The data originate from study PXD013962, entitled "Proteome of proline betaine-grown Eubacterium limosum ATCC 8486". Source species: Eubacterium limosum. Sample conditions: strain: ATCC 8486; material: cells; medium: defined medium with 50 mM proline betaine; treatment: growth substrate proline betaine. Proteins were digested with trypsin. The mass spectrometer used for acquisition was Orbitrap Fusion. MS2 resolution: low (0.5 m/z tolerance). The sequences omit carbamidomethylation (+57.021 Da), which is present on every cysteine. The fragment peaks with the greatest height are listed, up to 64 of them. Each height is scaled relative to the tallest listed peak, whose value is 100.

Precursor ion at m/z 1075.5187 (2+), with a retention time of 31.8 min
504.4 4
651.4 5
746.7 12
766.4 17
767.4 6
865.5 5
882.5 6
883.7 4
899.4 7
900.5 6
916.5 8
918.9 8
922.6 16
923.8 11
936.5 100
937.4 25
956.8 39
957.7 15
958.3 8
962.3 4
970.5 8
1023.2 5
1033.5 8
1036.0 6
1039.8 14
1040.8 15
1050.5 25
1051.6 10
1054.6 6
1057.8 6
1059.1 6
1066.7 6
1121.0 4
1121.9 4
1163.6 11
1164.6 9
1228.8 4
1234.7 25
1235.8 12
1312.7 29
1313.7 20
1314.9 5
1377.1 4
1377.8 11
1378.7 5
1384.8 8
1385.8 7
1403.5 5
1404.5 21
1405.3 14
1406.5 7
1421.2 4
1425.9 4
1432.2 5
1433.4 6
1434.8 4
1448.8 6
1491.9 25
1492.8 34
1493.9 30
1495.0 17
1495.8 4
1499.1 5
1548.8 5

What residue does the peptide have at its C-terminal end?
Arginine, written R.

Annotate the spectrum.
y4+ = 504.4; y5+ +F = 651.4; y6+ +D = 766.4; y7+ +V = 865.5; y8+ +G = 922.6; y9+ +Q = 1050.5; y10+ +L = 1163.6; y11+ +A = 1234.7; y13+ +TI = 1448.8; b8+ = 916.5; b13+ = 1384.8; y9-NH3+ = 1033.5; b8-NH3+ = 899.4; b9-NH3+ = 970.5; precursor-H2O++ = 1066.7; y6+ isotope = 767.4; y8+ isotope = 923.8; y9+ isotope = 1051.6; y10+ isotope = 1164.6; y11+ isotope = 1235.8; b13+ isotope = 1385.8

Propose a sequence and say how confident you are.
TNENENTIALQGVDFSIER (confidence 0.99)

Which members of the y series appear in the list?
y4, y5, y6, y7, y8, y9, y10, y11 and y13.

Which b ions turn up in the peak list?
b8 and b13.